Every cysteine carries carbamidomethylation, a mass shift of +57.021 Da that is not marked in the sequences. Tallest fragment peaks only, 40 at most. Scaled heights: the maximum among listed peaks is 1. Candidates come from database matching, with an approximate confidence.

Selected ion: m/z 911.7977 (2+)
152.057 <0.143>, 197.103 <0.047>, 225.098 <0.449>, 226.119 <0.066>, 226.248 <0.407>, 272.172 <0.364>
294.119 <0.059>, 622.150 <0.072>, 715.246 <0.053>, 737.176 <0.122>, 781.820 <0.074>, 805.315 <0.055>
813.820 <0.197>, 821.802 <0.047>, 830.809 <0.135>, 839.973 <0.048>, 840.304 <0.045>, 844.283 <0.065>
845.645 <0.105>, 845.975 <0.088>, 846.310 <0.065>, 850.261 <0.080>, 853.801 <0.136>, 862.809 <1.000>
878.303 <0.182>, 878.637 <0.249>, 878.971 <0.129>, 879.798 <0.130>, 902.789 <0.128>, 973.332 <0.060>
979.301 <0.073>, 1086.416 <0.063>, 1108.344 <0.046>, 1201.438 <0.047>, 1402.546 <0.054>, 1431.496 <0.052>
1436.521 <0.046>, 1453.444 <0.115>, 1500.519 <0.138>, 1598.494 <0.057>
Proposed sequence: SHS[Phospho]DDDLEEEM[Oxidation]S[Phospho]PR (confident)
Molecular formula: C64H101N19O37P2S
Precursor error: +0.4 ppm
Explained intensity: 59%
Observed mass: 1821.581 Da
Explained peaks:
272.172 → y2
715.246 → y5
844.283 → y6
973.332 → y7
1086.416 → y8
1201.438 → y9
1431.496 → y11
1598.494 → y12
225.098 → b2
622.150 → b5
737.176 → b6
850.261 → b7
979.301 → b8
1108.344 → b9
1500.519 → y12-98
294.119 → b3-98
1453.444 → b12-98
197.103 → a2
862.809 → p-98(2+)
879.798 → p-64(2+)
902.789 → p-18(2+)

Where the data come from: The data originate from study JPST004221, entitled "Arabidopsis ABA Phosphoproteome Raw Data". The specimen is from Arabidopsis thaliana. Conditions of this sample: strain: Col-0; genotype: wild type; material: shoot; treatment: abscisic acid (ABA); dose: 50 µM; time: 90 min; extract: phosphopeptide enrichment (HAMMOC). enzyme=trypsin. The peptide ions were fragmented by HCD; the mass spectrometer was Q Exactive.